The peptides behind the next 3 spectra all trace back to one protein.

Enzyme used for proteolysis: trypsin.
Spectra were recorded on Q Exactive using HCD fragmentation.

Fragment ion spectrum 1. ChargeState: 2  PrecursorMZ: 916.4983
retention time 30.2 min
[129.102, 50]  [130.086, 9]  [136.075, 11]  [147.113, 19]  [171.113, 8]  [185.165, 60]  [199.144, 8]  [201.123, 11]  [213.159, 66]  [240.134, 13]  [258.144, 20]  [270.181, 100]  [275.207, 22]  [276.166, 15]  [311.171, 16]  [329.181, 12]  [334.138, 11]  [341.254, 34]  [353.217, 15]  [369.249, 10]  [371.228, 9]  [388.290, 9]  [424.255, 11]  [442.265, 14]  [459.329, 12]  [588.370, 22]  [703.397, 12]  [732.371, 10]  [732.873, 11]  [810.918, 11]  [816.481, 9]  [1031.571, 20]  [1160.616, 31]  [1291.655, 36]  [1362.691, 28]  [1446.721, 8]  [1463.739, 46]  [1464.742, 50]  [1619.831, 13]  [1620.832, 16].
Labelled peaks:
129.10  y1-18
130.09  y1-17
147.11  y1
171.11  LG internal
185.17  a2
201.12  VT internal
213.16  b2
240.13  GVT-18 internal
258.14  GVT internal
270.18  b3
275.21  y2
311.17  NTL-18 internal
329.18  NTL internal
341.25  a4
369.25  b4
371.23  LGVT internal
388.29  y3
442.27  EAIK internal
459.33  y4
588.37  y5
703.40  y6
732.37  y13(2+)
732.87  y13(2+) iso1
816.48  y7
1031.57  y9
1160.62  y10
1291.66  y11
1362.69  y12
1446.72  y13-17
1463.74  y13
1464.74  y13 iso1
1619.83  y15
1620.83  y15 iso1
Rank 1: VLGVTAMENTLDEAIKK
Reliability: very high, 99%
Alternatives: none in contention

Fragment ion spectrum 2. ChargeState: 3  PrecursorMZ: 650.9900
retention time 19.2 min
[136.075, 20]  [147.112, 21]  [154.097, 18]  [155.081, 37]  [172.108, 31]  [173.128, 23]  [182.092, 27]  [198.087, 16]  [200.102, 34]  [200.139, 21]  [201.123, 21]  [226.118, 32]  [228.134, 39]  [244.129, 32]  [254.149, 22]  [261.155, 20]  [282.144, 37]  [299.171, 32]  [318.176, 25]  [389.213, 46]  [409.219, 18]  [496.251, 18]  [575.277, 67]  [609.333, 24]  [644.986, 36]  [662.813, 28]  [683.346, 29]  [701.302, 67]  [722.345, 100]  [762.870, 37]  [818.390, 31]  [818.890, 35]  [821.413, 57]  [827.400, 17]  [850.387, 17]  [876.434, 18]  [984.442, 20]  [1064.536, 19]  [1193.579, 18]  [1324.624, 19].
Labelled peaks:
147.11  y1
172.11  a2
173.13  SI-28 internal
182.09  b2-18
200.10  b2
200.14  VQ-28 internal
201.12  SI internal
228.13  VQ internal
244.13  y2-17
261.16  y2
282.14  b3-17
299.17  b3
318.18  y3
389.21  y4
409.22  b4-18
496.25  b5-18
575.28  y6
609.33  b6-18
644.99  parent-18(3+)
662.81  y12(2+)
722.35  y7
762.87  y14(2+)
818.39  y15-17(2+)
818.89  y15-17(2+) iso1
821.41  y8
876.43  y16(2+)
984.44  b9-18
1064.54  y10
1193.58  y11
1324.62  y12
Rank 1: QAVQSIMEDKVFGEAGNK
Reliability: very high, 99%
Alternatives: none in contention

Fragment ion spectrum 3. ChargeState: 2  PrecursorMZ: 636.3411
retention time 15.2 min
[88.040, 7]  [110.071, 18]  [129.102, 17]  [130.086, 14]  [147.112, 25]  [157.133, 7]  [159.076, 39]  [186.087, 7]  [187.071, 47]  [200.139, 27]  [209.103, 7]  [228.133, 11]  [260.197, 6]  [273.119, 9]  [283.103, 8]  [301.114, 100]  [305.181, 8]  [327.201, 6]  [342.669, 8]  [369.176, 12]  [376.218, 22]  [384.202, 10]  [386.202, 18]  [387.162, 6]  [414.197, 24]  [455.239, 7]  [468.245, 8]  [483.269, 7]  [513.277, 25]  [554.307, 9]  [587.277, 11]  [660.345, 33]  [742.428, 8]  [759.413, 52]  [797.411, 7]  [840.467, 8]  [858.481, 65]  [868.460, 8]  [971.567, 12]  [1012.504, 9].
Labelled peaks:
88.04  a1
110.07  Imm-H
129.10  y1-18
130.09  y1-17
147.11  y1
159.08  a2
186.09  AN internal
187.07  b2
200.14  NI-28 internal
209.10  HA internal
228.13  NI internal
273.12  a3
283.10  b3-18
301.11  b3
305.18  y3
327.20  NIV internal
376.22  y4
384.20  VFH internal
386.20  a4
414.20  b4
455.24  VFHA internal
483.27  VVFH internal
660.35  y6
840.47  y8-18
858.48  y8
971.57  y9
Rank 1: DANIVVFHAGTK
Reliability: very high, 99%
Alternatives: none in contention

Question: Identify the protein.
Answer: Phosphoribosylamine--glycine ligase (purD, A3DEU8, Acetivibrio thermocellus).

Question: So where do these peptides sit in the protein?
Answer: QAVQSIMEDKVFGEAGNK (164-181), DANIVVFHAGTK (357-368), VLGVTAMENTLDEAIKK (381-397).

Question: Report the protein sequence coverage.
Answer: Out of 419 residues, 47; that is 11%.